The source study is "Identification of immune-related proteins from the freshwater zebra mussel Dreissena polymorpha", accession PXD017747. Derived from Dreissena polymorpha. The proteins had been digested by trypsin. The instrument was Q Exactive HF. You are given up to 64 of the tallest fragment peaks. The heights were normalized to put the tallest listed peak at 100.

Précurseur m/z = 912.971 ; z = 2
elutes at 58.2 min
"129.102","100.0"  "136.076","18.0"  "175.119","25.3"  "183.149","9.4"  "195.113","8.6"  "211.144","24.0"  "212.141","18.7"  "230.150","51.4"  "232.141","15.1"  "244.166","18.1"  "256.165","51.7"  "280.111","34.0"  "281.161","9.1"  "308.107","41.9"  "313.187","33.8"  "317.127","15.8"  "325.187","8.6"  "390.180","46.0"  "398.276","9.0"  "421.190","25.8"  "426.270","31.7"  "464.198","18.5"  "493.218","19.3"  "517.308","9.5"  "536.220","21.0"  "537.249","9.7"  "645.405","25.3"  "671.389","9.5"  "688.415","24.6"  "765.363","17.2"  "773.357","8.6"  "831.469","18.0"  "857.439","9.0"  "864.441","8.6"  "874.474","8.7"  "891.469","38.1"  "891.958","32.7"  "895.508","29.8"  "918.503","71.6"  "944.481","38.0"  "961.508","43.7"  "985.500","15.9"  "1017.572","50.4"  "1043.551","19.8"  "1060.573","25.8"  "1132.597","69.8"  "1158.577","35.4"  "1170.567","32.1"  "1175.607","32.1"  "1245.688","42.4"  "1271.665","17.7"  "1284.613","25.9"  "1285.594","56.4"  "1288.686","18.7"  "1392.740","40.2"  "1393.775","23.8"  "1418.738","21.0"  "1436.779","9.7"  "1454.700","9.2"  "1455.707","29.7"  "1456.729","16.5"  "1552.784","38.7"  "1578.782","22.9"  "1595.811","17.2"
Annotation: y1 (175.119), b2-18 (212.141), b2 (230.150), y2 (232.141), b3 (390.180), int. C(+57.02)FL (421.190), y5 (517.308), int. C(+57.02)FLD (536.220), b4 (537.249), y6-17 (671.389), y6 (688.415), b6 (765.363), y8-17 (857.439), y8 (874.474), y9-17 (944.481), y9 (961.508), y10-17 (1043.551), y10 (1060.573), y11-17 (1158.577), y11 (1175.607), y12-17 (1271.665), y12 (1288.686), y13-17 (1418.738)
Interpretation: TKC(+57.02)FLDVSADK(+43.01)TALGR
Assignment confidence: 0.75
Next best: something unlisted (0.25)